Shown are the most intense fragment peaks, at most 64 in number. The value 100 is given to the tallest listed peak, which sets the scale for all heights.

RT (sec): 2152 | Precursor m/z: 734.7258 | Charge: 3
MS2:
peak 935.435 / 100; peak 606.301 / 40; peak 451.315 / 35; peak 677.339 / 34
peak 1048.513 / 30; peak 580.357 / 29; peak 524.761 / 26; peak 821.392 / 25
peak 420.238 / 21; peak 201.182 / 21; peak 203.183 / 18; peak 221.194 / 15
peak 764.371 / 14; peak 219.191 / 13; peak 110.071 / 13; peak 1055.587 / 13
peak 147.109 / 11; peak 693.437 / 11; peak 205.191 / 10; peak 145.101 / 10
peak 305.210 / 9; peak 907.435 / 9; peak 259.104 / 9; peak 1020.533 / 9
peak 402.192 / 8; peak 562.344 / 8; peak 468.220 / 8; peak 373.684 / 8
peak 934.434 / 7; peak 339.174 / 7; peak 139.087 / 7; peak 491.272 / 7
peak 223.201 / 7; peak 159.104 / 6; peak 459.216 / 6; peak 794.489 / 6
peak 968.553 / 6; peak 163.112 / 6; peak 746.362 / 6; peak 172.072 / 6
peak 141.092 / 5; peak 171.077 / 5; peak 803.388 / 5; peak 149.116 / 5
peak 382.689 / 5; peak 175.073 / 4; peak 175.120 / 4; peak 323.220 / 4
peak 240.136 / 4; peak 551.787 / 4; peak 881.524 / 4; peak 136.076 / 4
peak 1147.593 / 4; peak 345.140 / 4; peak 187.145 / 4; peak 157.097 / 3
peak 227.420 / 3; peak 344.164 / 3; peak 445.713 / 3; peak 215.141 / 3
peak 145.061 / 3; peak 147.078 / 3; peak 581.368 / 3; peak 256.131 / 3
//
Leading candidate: (itraq8)-DAN(deam)ASGNLVSSSTLEK(itraq8)
Estimated confidence: near certain, 99%
Mods: an iTRAQ 8-plex tag on the N-terminus, deamidation on N3 and an iTRAQ 8-plex tag on K16
Error: -3.7 ppm
Residues the ladder does not order: none
Peak assignments:
mz,ion
451.315,y1
580.357,y2
693.437,y3
794.489,y4
881.524,y5
968.553,y6
1055.587,y7
420.238,b1
491.272,b2
606.301,b3
677.339,b4
764.371,b5
821.392,b6
935.435,b7
1048.513,b8
1147.593,b9
562.344,y2-H2O
746.362,b5-H2O
803.388,b6-H2O
907.435,a7
145.061,SG internal
172.072,GN internal
259.104,SGN internal
345.140,AN(deam)AS internal
305.210,tag ion

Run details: Species: Capra hircus. Sample details: strain: Anhui white goat; material: ovary; itraq mix: prepubertal and pubertal ovaries. The protein sample was treated with trypsin for digestion. Recorded on Q Exactive HF.